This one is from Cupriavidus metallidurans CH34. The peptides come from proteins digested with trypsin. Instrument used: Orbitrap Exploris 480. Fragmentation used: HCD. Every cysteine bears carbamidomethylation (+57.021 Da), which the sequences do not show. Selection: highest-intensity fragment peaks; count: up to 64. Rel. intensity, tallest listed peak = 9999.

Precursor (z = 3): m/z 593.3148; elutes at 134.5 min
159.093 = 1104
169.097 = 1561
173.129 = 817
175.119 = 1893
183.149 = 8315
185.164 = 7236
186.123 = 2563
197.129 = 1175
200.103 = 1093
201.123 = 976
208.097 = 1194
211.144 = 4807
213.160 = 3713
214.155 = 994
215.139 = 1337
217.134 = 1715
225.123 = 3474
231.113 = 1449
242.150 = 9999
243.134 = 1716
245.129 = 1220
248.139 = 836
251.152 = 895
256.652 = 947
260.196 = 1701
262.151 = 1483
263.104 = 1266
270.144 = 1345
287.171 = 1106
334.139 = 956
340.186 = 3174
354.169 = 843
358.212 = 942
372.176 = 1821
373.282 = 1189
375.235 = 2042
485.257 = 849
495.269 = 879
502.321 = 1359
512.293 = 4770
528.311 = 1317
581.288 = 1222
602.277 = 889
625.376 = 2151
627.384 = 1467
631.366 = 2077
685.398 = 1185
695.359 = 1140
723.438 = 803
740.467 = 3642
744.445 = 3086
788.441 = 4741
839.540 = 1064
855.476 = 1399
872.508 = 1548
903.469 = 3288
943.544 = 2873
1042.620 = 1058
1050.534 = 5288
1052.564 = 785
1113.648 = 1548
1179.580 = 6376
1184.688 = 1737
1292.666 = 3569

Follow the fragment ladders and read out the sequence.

Precursor: m/z 593.3148; charge: 3+; neutral mass: 1776.923 Da.

For the y series, read from the C-terminus and start from water plus a proton (19.018):
y1 175.119: +156.101 = R
y2 262.151: +87.032 = S
y3 375.235: +113.084 = L/I
y4 512.293: +137.058 = H
y5 625.376: +113.083 = L/I
y6 788.441: +163.065 = Y
y7 903.469: +115.028 = D
y8 1050.534: +147.065 = F
y9 1179.580: +129.046 = E
y10 1292.666: +113.086 = L/I
Delta (MH+ - last y): 485.26 = a gap (residues unknown)

What the steps support is <gap 485.26>LEFDYLHLSR; they leave the rest open. Any L could be I.

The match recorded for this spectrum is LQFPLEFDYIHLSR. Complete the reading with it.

Gap 485.26 -> LQFP (485.264)
The peptide's calculated mass is 1776.920 Da.

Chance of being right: 0.99
Marked peaks:
| m/z | ion |
|---|---|
| 173.129 | internal LS-CO |
| 175.119 | y1 |
| 183.149 | internal PL-CO |
| 201.123 | internal LS |
| 211.144 | internal PL |
| 214.155 | a2 |
| 215.139 | internal LE-CO |
| 217.134 | internal FP-CO |
| 225.123 | b2-NH3 |
| 242.150 | b2 |
| 243.134 | internal LE |
| 245.129 | internal FP |
| 248.139 | y4-NH3^2 |
| 251.152 | internal IH |
| 256.652 | y4^2 |
| 262.151 | y2 |
| 263.104 | internal FD |
| 340.186 | internal PLE |
| 358.212 | y3-NH3 |
| 375.235 | y3 |
| 495.269 | y4-NH3 |
| 512.293 | y4 |
| 581.288 | y9-H2O^2 |
| 625.376 | y5 |
| 695.359 | y11^2 |
| 788.441 | y6 |
| 903.469 | y7 |
| 1050.534 | y8 |
| 1179.580 | y9 |
| 1292.666 | y10 |